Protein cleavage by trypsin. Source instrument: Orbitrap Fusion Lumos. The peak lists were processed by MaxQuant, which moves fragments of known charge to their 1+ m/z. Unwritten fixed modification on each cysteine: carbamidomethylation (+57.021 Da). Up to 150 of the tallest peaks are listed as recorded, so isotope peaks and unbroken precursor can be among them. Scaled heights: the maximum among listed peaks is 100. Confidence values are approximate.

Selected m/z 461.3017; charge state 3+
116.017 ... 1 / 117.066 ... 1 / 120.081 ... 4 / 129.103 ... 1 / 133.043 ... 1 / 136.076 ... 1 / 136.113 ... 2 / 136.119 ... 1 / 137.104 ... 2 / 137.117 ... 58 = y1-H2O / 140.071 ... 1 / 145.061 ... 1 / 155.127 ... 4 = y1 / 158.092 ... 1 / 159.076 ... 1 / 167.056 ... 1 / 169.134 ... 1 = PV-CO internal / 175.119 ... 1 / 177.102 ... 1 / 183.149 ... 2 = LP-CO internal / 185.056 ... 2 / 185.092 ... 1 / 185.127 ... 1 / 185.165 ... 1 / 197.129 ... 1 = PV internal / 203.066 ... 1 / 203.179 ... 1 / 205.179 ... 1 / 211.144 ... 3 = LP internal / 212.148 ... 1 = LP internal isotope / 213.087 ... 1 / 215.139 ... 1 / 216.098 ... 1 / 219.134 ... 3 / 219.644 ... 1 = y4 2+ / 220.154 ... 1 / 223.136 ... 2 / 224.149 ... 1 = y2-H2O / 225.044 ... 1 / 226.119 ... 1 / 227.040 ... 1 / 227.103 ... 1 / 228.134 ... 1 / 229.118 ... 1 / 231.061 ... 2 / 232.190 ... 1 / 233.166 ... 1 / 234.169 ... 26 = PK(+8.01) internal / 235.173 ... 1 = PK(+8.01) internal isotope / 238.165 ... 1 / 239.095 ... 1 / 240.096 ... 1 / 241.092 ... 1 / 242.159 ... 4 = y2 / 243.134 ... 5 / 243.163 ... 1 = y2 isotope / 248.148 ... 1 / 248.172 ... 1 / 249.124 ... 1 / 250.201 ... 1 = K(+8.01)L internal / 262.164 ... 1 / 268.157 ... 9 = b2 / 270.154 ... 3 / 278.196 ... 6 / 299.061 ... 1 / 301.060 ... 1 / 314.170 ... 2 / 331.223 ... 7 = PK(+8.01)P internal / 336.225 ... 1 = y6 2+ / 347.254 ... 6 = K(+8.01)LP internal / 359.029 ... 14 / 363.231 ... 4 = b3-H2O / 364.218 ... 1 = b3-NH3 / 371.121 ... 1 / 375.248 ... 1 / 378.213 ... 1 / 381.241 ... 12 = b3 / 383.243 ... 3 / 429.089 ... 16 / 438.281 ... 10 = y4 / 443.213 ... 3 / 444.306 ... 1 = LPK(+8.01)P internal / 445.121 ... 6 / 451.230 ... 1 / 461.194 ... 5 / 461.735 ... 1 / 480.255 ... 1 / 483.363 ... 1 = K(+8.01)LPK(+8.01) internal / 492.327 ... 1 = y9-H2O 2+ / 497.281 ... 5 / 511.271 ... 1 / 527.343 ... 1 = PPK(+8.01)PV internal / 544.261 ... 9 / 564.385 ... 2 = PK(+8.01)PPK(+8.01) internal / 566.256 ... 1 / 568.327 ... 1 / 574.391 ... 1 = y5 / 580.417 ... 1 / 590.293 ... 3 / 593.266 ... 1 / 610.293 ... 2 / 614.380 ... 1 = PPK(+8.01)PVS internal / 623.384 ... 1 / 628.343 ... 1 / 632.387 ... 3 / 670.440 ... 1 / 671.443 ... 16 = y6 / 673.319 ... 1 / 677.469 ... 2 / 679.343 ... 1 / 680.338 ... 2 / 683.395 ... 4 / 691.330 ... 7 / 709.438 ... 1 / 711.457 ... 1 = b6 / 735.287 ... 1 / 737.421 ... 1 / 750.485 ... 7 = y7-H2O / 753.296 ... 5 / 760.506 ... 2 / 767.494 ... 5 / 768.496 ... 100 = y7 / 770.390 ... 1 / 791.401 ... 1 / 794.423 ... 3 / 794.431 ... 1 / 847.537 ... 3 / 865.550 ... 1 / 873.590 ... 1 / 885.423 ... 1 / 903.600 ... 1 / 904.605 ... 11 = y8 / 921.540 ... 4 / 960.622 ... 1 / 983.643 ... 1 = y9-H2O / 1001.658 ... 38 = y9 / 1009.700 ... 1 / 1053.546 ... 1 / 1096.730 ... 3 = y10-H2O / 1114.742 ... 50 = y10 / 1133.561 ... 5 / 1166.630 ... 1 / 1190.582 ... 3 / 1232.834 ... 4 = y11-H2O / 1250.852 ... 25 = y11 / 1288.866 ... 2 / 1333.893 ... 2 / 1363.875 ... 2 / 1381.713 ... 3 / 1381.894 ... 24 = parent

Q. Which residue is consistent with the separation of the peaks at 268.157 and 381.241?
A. That is a gap of 113.084, so it matches leucine or isoleucine (L/I) (residue mass 113.084).

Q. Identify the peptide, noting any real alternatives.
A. MK(+8.01)LPK(+8.01)PPK(+8.01)PVSK(+8.01), 99%

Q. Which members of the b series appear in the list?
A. b2, b3 and b6.

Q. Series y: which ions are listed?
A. y1, y2, y4, y5, y6, y7, y8, y9, y10 and y11.

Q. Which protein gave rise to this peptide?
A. HLA class II histocompatibility antigen gamma chain (CD74, P04233), residues 95 to 106.

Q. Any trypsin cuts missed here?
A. Zero.